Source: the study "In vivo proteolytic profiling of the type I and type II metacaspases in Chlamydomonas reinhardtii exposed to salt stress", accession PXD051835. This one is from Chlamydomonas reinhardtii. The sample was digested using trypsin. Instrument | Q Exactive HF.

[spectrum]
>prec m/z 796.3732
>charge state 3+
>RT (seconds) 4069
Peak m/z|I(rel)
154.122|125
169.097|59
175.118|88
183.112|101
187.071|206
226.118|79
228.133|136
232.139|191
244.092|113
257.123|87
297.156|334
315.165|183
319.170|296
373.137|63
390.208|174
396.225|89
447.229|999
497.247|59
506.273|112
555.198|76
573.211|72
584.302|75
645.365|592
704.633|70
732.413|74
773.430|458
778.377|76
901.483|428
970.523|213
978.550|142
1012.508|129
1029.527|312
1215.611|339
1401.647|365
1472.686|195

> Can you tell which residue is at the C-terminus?
Arginine [R].

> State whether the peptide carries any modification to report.
Yes, the peptide is modified: butyrylation on K19.

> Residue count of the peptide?
It contains 24 residues.

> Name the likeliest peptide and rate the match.
GAVSVGGEEEAGEGEQQQK(+70.04)GASGR
How sure: 90%
Alternative assignments: none

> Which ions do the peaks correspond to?
y1: 175.118
y2: 232.139
y3: 319.170
y4: 390.208
y5: 447.229
y6: 645.365
y7: 773.430
y8: 901.483
y9: 1029.527
y11: 1215.611
y13: 1401.647
y14: 1472.686
b3: 228.133
b4: 315.165
y9-NH3: 1012.508
y9-H2O^2: 506.273
b4-H2O: 297.156
b5-H2O: 396.225
int GE: 187.071
int GGE: 244.092
int QQ: 257.123

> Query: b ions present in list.
b3 and b4.

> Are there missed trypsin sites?
No missed sites.

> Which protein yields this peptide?
Uncharacterized protein (CHLRE_06g278169v5, A8J927), residues 459 to 482.